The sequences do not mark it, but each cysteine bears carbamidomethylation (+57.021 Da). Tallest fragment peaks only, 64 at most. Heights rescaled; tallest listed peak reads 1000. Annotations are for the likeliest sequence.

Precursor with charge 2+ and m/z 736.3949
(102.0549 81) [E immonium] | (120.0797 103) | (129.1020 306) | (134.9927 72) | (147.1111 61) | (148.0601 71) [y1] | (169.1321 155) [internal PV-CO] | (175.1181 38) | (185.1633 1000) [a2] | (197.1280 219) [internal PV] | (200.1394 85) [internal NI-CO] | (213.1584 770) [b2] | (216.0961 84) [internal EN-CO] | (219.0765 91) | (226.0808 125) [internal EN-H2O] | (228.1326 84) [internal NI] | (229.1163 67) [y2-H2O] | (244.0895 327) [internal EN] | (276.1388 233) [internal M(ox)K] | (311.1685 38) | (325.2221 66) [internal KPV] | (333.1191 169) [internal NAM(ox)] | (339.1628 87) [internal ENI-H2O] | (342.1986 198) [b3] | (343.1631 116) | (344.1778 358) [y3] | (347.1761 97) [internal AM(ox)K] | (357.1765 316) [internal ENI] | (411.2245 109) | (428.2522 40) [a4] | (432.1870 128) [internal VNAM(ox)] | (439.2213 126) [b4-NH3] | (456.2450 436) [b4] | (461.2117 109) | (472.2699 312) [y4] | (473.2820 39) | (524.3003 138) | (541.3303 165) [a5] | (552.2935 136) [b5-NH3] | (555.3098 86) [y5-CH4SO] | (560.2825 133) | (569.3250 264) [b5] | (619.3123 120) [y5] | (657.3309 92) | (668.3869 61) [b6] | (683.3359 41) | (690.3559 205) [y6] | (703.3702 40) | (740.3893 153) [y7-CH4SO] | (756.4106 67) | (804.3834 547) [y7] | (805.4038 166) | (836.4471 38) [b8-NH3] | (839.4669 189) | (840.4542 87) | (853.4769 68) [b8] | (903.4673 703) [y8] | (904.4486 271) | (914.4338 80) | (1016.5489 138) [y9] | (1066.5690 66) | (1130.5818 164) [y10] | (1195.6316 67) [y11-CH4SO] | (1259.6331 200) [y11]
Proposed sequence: LVENIVNAM(ox)KPVE
Match confidence: very strong, 99%
Lower-ranked matches: none in contention
Modified residues: oxidation on M9
Chemical formula: C64H110N16O21S
Theoretical neutral mass: 1470.7752 Da
Precursor error: +0.0 ppm
Share of listed intensity explained: 78%
Cleavages seen: 10 of 12
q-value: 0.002
From protein: Vegetative catalase (katA, P26901)
Organism: Bacillus subtilis
Observed mass: 1470.775 Da

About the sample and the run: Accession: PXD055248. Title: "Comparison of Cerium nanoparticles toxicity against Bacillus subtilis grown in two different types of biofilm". This one is from Bacillus subtilis. Cell pellets lysed in urea/CTAB buffer, proteins embedded in photopolymerised polyacrylamide plugs, reduced, alkylated, in-gel trypsin digestion; nanoLC C18 (nanoACQUITY) coupled to Q Exactive Plus, positive mode, top-10 data-dependent HCD. Sample conditions: strain: NCIB3610. Cleavage enzyme: trypsin.